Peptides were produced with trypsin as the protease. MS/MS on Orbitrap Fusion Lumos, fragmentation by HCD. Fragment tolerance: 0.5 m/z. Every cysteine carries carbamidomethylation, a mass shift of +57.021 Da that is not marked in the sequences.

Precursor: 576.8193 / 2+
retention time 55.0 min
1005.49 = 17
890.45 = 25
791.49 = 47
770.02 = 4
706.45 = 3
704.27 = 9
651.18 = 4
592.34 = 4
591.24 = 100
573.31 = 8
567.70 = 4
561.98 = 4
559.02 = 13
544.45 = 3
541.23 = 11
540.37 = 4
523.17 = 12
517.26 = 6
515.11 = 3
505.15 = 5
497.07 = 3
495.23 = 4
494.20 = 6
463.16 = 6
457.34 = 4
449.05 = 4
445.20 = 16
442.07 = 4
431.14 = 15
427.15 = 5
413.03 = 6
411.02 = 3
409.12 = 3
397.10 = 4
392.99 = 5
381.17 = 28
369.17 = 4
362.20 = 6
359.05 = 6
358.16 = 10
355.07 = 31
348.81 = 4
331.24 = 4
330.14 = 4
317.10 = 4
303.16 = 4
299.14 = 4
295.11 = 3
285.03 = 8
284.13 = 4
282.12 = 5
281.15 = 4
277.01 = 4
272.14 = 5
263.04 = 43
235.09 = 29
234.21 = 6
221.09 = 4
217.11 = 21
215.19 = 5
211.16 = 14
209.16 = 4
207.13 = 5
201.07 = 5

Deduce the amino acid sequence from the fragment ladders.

The precursor, m/z 576.8193 with charge state 2+, has neutral mass 1151.624 Da.

y-ion ladder, read starting at the C-terminus, from H2O plus a proton (19.018):
y2 234.21: +215.19 = a gap that may be K/Q + S, or N + T (this step gives no order)
y3 381.17: +146.96 = F
y4 494.20: +113.03 = L/I
y5 591.24: +97.04 = P
y6 704.27: +113.03 = L/I
y7 791.49: +87.22 = S
y8 890.45: +98.96 = V
y9 1005.49: +115.04 = D
Gap between the last y ion and the whole peptide (MH+): 147.14 = F

Start at 1.007 (a proton) and follow the b series from the N-terminus:
b2 263.04: +262.03 = a gap that may be D + F, or D + M(+15.99), or M + M, or V + Y (this step gives no order)
b3 362.20: +99.16 = V
b4 449.05: +86.85 = S

Sequence with mass gaps: FDVSLPLF[gap 215.19]. Read L as L or I.

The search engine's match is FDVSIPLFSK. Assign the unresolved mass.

SK accounts for the 215.19 gap (calc. 215.127).
Whole peptide: calculated 1151.623 Da, measured 1151.624.

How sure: 99%
Marked peaks:
ion	m/z
y2-NH3	217.11
y2	234.21
a2	235.09
b2	263.04
b3	362.20
y3	381.17
b4-H2O	431.14
b4	449.05
y4	494.20
y5-H2O	573.31
y5	591.24
y5 isotope	592.34
y6	704.27
y7	791.49
y8	890.45
y9	1005.49